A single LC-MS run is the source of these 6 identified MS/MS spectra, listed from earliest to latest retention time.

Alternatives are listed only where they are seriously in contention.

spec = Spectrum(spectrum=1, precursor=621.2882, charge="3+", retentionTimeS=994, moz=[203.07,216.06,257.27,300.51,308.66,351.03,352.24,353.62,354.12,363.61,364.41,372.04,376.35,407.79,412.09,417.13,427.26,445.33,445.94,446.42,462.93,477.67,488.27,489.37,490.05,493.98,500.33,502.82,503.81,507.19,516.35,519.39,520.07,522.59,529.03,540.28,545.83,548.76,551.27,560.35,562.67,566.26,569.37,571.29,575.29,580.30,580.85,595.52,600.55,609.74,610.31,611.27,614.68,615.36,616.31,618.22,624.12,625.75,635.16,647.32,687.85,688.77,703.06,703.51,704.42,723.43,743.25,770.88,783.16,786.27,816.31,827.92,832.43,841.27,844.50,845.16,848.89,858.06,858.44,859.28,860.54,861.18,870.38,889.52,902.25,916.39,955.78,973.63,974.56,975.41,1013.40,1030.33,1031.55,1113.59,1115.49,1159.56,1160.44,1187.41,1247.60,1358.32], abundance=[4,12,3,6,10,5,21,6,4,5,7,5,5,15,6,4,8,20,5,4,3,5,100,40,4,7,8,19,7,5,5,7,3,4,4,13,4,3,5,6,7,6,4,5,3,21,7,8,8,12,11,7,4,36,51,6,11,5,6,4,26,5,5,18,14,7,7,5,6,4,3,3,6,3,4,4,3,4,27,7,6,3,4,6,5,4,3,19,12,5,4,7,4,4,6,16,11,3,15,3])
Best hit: KDRVEDDDGESKPSER
Confidence: 0.99
Intensity explained: 57%
Bonds covered: 9 of 15
Fragment assignments:
ion	m/z
a2	216.06
y5++	308.66
y6++	352.24
y8++	445.33
y4	488.27
y4 isotope	489.37
y9++	502.82
y14+++	540.28
y10++	560.35
b10++	580.30
a5	600.55
b5-H2O	610.31
precursor-H2O+++	615.36
y5	616.31
b11++	624.12
b12++	687.85
y6	703.51
y7	832.43
b15++	844.50
b7	858.44
b7 isotope	859.28
y8	889.52
b8	973.63
b8 isotope	974.56
b10	1159.56
b10 isotope	1160.44

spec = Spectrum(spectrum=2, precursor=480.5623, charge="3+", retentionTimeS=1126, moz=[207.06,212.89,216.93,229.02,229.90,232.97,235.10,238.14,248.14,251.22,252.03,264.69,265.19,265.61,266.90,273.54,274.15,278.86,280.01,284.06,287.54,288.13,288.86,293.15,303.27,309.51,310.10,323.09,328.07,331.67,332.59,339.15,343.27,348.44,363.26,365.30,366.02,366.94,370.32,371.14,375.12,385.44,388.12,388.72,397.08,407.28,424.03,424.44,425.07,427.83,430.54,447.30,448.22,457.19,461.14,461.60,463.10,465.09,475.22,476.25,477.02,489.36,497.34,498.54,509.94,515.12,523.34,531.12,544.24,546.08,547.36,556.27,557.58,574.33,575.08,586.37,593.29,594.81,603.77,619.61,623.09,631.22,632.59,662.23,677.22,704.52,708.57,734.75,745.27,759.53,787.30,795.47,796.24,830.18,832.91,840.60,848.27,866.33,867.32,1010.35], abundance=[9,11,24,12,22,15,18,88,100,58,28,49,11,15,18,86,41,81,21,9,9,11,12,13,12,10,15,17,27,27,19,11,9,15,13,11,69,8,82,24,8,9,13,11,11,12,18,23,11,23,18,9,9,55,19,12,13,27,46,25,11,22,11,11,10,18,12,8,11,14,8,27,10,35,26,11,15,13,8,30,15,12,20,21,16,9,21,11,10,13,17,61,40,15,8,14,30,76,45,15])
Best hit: HLHSVASDETDTK
Confidence: 0.99
Intensity explained: 29%
Bonds covered: 8 of 12
Fragment assignments:
ion	m/z
b4++	238.14
y2	248.14
b2	251.22
y3	363.26
b3	388.12
b8++	424.44
b4-H2O	457.19
b4	475.22
b5-H2O	556.27
b5	574.33
y5	593.29
y7	795.47
y8	866.33
y8 isotope	867.32

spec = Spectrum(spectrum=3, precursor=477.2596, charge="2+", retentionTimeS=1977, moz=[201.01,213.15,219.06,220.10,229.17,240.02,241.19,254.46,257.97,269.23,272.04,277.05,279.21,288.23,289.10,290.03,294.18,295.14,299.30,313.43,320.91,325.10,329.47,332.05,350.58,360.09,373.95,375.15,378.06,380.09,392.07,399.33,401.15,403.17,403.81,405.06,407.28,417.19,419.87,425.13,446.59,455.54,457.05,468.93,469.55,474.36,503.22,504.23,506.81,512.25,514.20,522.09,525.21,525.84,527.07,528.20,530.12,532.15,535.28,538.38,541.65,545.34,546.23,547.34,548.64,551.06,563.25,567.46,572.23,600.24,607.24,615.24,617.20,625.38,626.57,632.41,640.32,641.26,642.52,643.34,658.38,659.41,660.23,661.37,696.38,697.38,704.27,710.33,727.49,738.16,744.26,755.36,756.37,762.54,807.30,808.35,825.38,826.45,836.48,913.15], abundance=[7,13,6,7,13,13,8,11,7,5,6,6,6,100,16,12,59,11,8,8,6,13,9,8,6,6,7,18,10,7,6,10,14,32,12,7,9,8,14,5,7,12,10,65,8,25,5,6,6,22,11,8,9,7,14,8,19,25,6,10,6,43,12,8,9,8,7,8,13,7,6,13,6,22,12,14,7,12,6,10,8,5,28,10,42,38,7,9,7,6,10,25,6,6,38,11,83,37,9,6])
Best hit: KEASMLFK
Confidence: 0.99
Intensity explained: 27%
Bonds covered: 7 of 7
Fragment assignments:
ion	m/z
b2-H2O	240.02
y2	294.18
y3	407.28
y4	538.38
y5-H2O	607.24
y5	625.38
y5 isotope	626.57
b6-NH3	643.34
b6	660.23
b6 isotope	661.37
y6	696.38
b7	807.30
y7	825.38
y7 isotope	826.45

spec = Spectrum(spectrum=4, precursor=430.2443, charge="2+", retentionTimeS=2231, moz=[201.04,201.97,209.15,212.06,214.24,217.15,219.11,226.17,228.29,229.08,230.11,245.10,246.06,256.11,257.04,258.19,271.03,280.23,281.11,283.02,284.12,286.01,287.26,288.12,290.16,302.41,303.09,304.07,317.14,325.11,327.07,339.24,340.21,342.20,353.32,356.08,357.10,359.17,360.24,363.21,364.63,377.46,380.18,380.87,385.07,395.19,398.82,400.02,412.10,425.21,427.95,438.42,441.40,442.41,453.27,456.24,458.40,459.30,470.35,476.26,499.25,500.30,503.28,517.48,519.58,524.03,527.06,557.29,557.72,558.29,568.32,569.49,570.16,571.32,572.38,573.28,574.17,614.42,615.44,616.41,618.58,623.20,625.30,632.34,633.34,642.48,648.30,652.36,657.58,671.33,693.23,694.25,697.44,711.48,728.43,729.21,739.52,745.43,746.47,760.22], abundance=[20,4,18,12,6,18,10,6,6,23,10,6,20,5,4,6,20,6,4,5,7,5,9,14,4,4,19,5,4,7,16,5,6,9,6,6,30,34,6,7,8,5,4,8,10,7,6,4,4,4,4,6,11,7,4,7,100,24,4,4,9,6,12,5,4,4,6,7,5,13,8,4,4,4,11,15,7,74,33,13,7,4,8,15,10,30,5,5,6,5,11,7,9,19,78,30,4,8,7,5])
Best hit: MNGVVAIR
Confidence: 0.99
Intensity explained: 40%
Bonds covered: 6 of 7
Fragment assignments:
ion	m/z
b2-NH3	229.08
b2	246.06
b3-NH3	286.01
y2	288.12
b3	303.09
y3-NH3	342.20
y3	359.17
y3 isotope	360.24
b4-NH3	385.07
y4	458.40
y4 isotope	459.30
b6	572.38
y6	614.42
y6 isotope	615.44
y7	728.43

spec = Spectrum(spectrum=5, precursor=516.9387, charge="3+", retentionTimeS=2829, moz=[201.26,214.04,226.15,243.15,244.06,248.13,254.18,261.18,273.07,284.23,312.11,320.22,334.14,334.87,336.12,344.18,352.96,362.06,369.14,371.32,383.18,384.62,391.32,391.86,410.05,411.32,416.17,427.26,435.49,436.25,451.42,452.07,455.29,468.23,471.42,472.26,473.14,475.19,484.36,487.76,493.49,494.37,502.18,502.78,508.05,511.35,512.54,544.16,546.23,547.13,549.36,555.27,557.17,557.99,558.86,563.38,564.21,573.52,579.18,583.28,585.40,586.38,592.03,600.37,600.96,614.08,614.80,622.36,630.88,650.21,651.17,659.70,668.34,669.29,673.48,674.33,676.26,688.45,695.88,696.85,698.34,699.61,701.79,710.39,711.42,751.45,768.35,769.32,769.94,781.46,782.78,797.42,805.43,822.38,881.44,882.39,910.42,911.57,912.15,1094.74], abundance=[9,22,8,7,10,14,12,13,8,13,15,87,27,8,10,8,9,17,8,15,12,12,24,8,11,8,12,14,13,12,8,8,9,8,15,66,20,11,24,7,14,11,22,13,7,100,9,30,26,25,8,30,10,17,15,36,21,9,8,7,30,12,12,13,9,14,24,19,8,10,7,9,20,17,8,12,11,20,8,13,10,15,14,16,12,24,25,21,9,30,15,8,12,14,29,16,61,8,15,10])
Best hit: NRRPDEAFQLFR
Confidence: 0.98
Intensity explained: 27%
Bonds covered: 6 of 11
Fragment assignments:
ion	m/z
a2	243.15
b5++	320.22
b6++	384.62
y6++	391.32
b7-H2O++	411.32
b3	427.26
precursor-H2O+++	511.35
b9++	557.99
y4	563.38
y10-H2O++	630.88
y5	710.39
b6	768.35
y6	781.46
y7	910.42
y7 isotope	911.57

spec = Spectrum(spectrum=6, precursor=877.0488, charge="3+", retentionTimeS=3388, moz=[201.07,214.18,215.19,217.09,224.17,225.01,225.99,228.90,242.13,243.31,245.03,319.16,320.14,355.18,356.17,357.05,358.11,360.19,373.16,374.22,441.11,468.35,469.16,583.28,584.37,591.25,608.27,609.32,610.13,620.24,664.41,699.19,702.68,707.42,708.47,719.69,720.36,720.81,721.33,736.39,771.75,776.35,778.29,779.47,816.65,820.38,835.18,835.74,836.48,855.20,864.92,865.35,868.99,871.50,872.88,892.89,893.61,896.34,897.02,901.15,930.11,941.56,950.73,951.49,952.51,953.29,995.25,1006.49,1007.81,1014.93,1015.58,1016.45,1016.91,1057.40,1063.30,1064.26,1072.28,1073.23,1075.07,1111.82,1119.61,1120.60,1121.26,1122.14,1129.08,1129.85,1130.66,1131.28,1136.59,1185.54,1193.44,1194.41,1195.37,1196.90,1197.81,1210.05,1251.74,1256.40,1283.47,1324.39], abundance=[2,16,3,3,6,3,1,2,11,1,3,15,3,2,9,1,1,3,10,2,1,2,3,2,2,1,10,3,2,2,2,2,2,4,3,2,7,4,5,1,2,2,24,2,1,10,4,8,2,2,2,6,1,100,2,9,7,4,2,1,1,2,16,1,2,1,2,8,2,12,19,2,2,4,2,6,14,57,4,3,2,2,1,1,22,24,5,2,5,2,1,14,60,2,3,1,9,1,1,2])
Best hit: QLMLDEDDDDRFGGSDLVSSDGSR
Confidence: 0.99
Intensity explained: 35%
Bonds covered: 13 of 23
Fragment assignments:
ion	m/z
a2	214.18
b2-H2O	224.17
b2	242.13
y3	319.16
b3-NH3	356.17
b3-NH3 isotope	357.05
b3	373.16
b3 isotope	374.22
b4-NH3	469.16
b5-H2O	583.28
y6	608.27
y6 isotope	609.32
y7	707.42
y14++	720.36
y15++	778.29
y8	820.38
y17++	892.89
b16-H2O++	896.34
y18++	950.73
y19++	1014.93
b9-H2O	1057.40
y20++	1072.28
y21++	1129.08
y12	1136.59
y22++	1194.41

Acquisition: The sample under study is from Arabidopsis thaliana. Experimental condition: genotype: DCS6 overexpression (YFP tag); treatment: immunoprecipitation bait DCS6 (YFP tag). Enzyme used for proteolysis: trypsin. The measurements used Orbitrap Fusion as the mass spectrometer and HCD for fragmentation. Fragment tolerance: 0.5 m/z.